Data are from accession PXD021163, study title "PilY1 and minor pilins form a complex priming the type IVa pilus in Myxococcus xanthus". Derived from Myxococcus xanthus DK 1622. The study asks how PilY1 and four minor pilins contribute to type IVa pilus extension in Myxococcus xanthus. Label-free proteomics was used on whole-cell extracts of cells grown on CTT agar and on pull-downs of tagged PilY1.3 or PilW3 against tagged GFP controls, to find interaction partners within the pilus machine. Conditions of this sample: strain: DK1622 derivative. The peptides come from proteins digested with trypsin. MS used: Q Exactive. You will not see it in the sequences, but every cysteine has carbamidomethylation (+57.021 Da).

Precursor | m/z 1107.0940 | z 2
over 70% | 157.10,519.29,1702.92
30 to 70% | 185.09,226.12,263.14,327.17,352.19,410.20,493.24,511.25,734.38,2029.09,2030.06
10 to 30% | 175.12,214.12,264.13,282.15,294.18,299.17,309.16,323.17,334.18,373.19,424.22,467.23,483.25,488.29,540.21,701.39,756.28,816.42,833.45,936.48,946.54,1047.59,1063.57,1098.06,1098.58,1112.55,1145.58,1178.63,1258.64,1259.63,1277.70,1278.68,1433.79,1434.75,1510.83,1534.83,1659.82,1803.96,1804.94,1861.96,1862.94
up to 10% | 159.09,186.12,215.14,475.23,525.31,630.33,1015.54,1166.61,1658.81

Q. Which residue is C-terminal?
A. Residue: lysine (K).

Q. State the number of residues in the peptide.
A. Number of residues: 21.

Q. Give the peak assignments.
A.
* 294.18 = y2
* 519.29 = y4
* 734.38 = y6
* 833.45 = y7
* 946.54 = y8
* 1047.59 = y9
* 1178.63 = y10
* 1277.70 = y11
* 1433.79 = y13
* 1534.83 = y14
* 1702.92 = y16
* 1803.96 = y17
* 2029.09 = y19
* 1063.57 = y20 2+
* 185.09 = b2
* 282.15 = b3
* 410.20 = b4
* 511.25 = b5
* 936.48 = b10
* 630.33 = y5-NH3
* 264.13 = b3-H2O
* 493.24 = b5-H2O
* 157.10 = a2
* 483.25 = a5
* 1098.58 = precursor-NH3 2+
* 215.14 = int. TL
* 226.12 = int. PQ
* 309.16 = int. PQT-H2O
* 323.17 = int. PPQ
* 327.17 = int. PQT
* 373.19 = int. PQF
* 424.22 = int. PPQT
* 525.31 = int. PATGVV

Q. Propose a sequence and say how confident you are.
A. SPPQTPATGVVMTLVSQPQFK
Confidence in the match: 0.90

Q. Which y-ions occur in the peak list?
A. y2, y4, y6, y7, y8, y9, y10, y11, y13, y14, y16, y17, y19 and y20.